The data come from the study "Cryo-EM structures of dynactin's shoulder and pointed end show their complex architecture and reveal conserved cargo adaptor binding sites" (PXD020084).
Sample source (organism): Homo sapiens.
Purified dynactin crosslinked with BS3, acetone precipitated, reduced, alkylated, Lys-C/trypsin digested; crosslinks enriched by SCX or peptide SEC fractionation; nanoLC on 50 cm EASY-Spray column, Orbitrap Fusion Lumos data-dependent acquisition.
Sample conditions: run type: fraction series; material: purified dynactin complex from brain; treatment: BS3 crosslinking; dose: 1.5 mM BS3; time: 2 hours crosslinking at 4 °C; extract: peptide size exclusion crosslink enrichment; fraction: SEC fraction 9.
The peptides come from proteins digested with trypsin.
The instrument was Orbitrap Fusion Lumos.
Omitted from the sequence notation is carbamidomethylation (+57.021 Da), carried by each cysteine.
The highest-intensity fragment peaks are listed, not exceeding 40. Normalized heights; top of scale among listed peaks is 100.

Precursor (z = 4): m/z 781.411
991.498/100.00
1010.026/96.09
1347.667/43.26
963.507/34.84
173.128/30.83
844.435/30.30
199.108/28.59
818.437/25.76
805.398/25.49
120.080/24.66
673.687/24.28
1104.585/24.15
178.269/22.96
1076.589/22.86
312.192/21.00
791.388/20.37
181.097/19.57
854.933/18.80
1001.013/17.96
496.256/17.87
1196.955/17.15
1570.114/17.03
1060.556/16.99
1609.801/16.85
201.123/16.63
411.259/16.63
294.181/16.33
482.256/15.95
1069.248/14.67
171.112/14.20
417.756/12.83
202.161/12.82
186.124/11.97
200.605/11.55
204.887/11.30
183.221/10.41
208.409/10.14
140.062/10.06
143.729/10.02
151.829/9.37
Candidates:
1. SIIMRENFIPTIVNFSAEEISDAIREK 90%
Elemental formula: C138H224N36O44S | Monoisotopic mass: 3121.6118 Da | Cleavages seen: 7 of 26 | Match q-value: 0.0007 | Species: Homo sapiens | Residues whose order the peaks leave open: S1-I2, I3-N7, P10-F15, S16-E18, E19-I20, S21-K27
Ions assigned:
- 120.080: F immonium
- 171.112: int PT-CO
- 173.128: a2
- 181.097: int PT-H2O
- 199.108: int PT
- 201.123: b2
- 294.181: int IPT-H2O
- 312.192: int IPT
- 411.259: int PTIV
- 496.256: b8++
- 673.687: y18+++
- 818.437: y7
- 844.435: b7
- 963.507: a8
- 991.498: b8
- 1001.013: y18-H2O++
- 1010.026: y18++
- 1060.556: y9
- 1076.589: a9
- 1104.585: b9
- 1347.667: y12